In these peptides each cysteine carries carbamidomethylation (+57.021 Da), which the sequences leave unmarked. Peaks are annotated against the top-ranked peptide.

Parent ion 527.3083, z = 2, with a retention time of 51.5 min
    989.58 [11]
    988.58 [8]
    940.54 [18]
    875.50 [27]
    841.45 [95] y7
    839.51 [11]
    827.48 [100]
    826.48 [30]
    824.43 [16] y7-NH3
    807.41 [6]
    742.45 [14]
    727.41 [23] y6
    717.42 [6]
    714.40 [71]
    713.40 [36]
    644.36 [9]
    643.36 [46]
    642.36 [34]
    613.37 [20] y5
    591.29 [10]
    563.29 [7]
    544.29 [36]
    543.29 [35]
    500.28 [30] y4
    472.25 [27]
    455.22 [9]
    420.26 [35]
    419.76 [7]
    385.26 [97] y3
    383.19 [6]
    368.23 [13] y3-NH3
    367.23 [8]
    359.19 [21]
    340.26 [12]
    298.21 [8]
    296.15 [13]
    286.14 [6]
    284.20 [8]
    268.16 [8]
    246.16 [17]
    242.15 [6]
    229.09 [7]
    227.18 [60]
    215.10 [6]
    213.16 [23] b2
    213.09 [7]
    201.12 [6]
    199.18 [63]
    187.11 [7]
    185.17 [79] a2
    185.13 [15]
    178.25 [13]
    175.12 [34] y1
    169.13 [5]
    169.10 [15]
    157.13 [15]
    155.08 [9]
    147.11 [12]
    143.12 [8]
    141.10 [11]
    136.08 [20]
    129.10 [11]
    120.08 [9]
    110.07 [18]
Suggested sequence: LVNNLDPLR
Chance of being right: 99%
Not ruled out: none found
Modified residues: none
Monoisotopic mass: 1052.5978 Da
Mass error: +4.0 ppm
Backbone bonds with an ion: 6 of 8
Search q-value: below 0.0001
Precursor neutral mass: 1052.602 Da
Stretches of unproven order: L1-V2, P7-L8
Another precursor seems to contribute: ILLAVAPEAR, 2+, precursor 526.83. Ions: b2 227.18, y2 246.16, b3 340.26, y4 472.25, y5 543.29, y6 642.36, y7 713.40, y8 826.48

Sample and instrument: Sampled organism(s): Moorella thermoacetica ATCC 39073. The digest was prepared with trypsin. Fragmentation by HCD; spectra measured on Orbitrap Fusion Lumos.